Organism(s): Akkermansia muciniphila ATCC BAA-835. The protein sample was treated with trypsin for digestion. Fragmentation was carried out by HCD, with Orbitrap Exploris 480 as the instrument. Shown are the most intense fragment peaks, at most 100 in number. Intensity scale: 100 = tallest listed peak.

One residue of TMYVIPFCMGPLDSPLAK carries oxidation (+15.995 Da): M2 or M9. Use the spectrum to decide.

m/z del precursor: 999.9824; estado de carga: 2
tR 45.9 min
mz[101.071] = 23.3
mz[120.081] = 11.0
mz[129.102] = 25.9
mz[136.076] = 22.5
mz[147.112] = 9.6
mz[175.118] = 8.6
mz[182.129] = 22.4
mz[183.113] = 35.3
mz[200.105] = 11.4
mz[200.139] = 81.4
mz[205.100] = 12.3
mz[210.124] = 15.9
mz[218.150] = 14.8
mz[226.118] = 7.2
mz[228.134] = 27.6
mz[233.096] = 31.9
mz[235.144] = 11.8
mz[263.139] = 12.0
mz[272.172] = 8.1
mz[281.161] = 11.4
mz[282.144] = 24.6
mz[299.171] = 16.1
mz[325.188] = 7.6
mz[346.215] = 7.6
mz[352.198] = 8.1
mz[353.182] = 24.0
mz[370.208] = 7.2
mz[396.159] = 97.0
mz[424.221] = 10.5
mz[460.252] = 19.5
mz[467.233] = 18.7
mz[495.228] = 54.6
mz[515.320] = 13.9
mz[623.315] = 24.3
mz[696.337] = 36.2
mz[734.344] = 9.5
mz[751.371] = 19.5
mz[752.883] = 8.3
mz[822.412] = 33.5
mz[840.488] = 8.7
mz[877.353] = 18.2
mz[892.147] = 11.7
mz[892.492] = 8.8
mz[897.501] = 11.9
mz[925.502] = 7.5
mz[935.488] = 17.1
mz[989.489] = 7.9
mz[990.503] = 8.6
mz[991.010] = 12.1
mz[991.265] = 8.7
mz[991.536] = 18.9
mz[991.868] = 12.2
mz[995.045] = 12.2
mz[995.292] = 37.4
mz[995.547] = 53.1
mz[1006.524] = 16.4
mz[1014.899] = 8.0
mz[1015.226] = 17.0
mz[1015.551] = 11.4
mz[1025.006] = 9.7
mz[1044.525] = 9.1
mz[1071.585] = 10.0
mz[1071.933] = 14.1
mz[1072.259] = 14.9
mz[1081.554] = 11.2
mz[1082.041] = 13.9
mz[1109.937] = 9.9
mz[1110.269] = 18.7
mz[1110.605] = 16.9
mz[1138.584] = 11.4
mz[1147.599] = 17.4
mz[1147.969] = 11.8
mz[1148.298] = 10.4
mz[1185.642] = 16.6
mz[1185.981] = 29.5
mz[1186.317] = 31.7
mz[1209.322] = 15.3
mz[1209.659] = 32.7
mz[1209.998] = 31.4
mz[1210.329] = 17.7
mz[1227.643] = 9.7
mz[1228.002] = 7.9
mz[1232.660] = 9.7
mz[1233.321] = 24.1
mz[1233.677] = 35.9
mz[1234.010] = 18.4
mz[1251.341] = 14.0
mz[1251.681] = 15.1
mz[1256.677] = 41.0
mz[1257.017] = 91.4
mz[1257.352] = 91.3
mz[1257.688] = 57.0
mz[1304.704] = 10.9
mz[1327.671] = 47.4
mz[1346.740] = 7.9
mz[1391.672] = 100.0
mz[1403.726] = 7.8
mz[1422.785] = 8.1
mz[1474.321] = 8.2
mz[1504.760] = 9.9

Modification at M9 explains b3 at 396.159, b4 at 495.228 and y13 at 1391.672; modification at M2 does not. Modification site M9, peptide TMYVIPFCM[+15.9949]GPLDSPLAK.

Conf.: 90%
Ion assignments:
1391.67  y13
396.16  b3
200.14  y2-H2O
495.23  b4
1327.67  y13-CH4SO
696.34  y13++
233.10  b2
129.10  y1-H2O
136.08  Imm-Y
467.23  a4
218.15  y2
515.32  y5
205.10  a2
897.50  y9
120.08  Imm-F
1504.76  y14
147.11  y1
1044.53  y10
840.49  y8
752.88  y14++
Probable second peptide in the scan: QVAAANLDVARKQLELLLAGSREEDVAQALAQYNQAK (4+, m/z 999.54): b2 228.13, b3 299.17, b4 370.21, y4 460.25, y5 623.32, y6 751.37, y7 822.41, y12 1304.70